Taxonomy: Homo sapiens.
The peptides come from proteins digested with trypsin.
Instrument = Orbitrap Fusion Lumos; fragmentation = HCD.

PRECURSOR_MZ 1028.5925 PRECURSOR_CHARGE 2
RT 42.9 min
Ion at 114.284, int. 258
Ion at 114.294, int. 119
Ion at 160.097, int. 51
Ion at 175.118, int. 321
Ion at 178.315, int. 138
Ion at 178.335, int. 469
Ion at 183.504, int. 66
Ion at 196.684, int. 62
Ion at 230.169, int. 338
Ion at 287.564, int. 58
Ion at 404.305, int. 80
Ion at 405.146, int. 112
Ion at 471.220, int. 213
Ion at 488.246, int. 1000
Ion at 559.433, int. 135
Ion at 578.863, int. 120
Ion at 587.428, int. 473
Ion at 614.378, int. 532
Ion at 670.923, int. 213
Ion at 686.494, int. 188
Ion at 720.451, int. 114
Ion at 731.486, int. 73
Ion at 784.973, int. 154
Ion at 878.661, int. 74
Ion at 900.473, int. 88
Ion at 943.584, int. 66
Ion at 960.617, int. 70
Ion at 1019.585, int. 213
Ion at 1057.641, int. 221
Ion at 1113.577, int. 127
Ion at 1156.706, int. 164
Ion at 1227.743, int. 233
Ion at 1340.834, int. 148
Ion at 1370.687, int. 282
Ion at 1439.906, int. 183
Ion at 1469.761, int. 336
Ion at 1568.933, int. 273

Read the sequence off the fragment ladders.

Precursor record: m/z 1028.5925 | charge 2+ | neutral mass 2055.170 Da.

Beginning at water plus a proton (19.018), read the y ions from the C-terminus:
y1 175.118: +156.100 = R
y ion 488.246: +313.128 = unidentified residues
y ion 900.473: +412.227 = unidentified residues
y ion 1113.577: +213.104 = a mass that would fit G + R, or N + V
y ion 1370.687: +257.110 = a mass that would fit A + W, or E + Q
y ion 1469.761: +99.074 = V
How far from the last y ion to MH+? 586.42 = K(+229.16) with the terminal +229.16

Here is the b series, read from the N-terminus and starting from a proton (1.007):
b1 587.428: +586.421 = K(+229.16) with the terminal +229.16
b2 686.494: +99.066 = V
b ion 943.584: +257.090 = a mass that would fit C(+57.02) + P, or E + Q
b ion 1057.641: +114.057 = N
b ion 1156.706: +99.065 = V
b ion 1227.743: +71.037 = A
b ion 1340.834: +113.091 = L/I
b ion 1439.906: +99.072 = V
b ion 1568.933: +129.027 = E

These singly charged ions give only part of the sequence: [TMT6plex]-K[TMT6plex]V[gap 257.090]NVALVE[gap 313.128]R. Leu and Ile weigh the same, so both are written L.

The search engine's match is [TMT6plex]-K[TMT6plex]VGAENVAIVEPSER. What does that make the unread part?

257.090 Da is GAE, whose residues add up to 257.101.
313.128 Da is PSE, whose residues add up to 313.127.
Whole peptide: calculated 2055.173 Da, measured 2055.170.

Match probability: 0.99
Fragment annotation: 175.118 = y_1 | 488.246 = y_4 | 900.473 = y_8 | 1113.577 = y_10 | 1370.687 = y_13 | 1469.761 = y_14 | 587.428 = b_1 | 686.494 = b_2 | 943.584 = b_5 | 1057.641 = b_6 | 1156.706 = b_7 | 578.863 = b_7²⁺ | 1227.743 = b_8 | 614.378 = b_8²⁺ | 1340.834 = b_9 | 670.923 = b_9²⁺ | 1439.906 = b_10 | 720.451 = b_10²⁺ | 1568.933 = b_11 | 784.973 = b_11²⁺ | 471.220 = y_4-NH3 | 559.433 = a_1 | 1019.585 = precursor-H2O²⁺ | 230.169 = whole tag